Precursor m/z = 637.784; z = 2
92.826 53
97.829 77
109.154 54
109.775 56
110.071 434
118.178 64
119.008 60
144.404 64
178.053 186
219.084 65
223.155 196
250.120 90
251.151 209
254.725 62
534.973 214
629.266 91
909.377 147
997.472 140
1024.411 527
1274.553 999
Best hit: HLDNTSSSEER
P(correct): 0.60
Next best: none close
Precursor neutral mass: 1273.553 Da
Assignments:
92.826 53 none
97.829 77 none
109.154 54 none
109.775 56 none
110.071 434 H immonium
118.178 64 none
119.008 60 none
144.404 64 none
178.053 186 none
219.084 65 none
223.155 196 a2
250.120 90 none
251.151 209 b2
254.725 62 none
534.973 214 none
629.266 91 precursor-NH3²⁺
909.377 147 y8
997.472 140 none
1024.411 527 y9
1274.553 999 precursor

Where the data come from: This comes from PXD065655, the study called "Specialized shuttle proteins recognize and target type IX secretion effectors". Derived from Flavobacterium johnsoniae. Sample details: strain: CJ1827 (streptomycin-resistant derivative of ATCC 17061); material: cell lysate; medium: Casitone Yeast Extract (CYE); extract: anti-GFP co-immunoprecipitation after DSSO cross-linking. Peptides were generated by digestion with trypsin. Measured on Q Exactive Plus. Fragment m/z values are singly charged equivalents where a charge could be assigned, and as recorded otherwise.